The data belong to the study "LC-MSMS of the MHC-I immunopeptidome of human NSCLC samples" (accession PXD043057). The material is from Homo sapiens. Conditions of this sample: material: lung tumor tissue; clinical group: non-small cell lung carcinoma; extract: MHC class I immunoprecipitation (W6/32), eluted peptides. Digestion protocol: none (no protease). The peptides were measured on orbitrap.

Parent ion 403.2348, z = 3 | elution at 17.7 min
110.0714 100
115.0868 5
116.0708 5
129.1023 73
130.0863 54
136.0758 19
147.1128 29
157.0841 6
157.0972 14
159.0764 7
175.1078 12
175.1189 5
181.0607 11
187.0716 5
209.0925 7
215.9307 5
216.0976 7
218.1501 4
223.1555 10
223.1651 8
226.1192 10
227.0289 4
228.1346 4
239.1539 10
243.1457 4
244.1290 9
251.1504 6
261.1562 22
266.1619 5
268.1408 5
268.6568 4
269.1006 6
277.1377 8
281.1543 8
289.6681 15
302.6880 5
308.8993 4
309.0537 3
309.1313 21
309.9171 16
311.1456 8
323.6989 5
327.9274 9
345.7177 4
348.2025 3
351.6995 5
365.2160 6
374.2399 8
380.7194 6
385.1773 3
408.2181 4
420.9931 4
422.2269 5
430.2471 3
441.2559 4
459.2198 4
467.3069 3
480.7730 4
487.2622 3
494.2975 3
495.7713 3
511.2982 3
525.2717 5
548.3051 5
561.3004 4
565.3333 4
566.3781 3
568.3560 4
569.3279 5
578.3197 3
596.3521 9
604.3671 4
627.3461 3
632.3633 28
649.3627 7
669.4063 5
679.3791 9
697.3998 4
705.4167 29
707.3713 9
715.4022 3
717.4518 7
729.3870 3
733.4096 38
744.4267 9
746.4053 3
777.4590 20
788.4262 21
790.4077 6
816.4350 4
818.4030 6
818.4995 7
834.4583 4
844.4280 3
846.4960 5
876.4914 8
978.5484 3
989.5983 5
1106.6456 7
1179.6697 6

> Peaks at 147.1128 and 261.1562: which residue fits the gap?
The gap amounts to 114.0434; the matching residue is asparagine (N) at residue mass 114.0429.

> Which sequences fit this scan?
TTQRPLHINK
Match confidence: 0.99

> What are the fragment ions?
[(110.0714, "imm. H"), (129.1023, "y1-H2O"), (130.0863, "y1-NH3"), (147.1128, "y1"), (261.1562, "y2"), (175.1078, "a2"), (244.1290, "y2-NH3"), (374.2399, "y3"), (1106.6456, "y9"), (669.4063, "a6"), (697.3998, "b6"), (834.4583, "b7"), (243.1457, "y2-H2O"), (348.2025, "internal PLH"), (511.2982, "y4"), (487.2622, "b4")]

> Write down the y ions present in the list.
y1, y2, y3, y4 and y9.

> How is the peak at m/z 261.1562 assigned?
m/z 261.1562 represents y2, namely the last 2 residues (NK), charge 1+.

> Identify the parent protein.
Voltage-dependent L-type calcium channel subunit alpha-1C (CACNA1C, Q13936), residues 1771 to 1780.

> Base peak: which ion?
m/z 110.0714 represents imm. H, namely the immonium ion of histidine.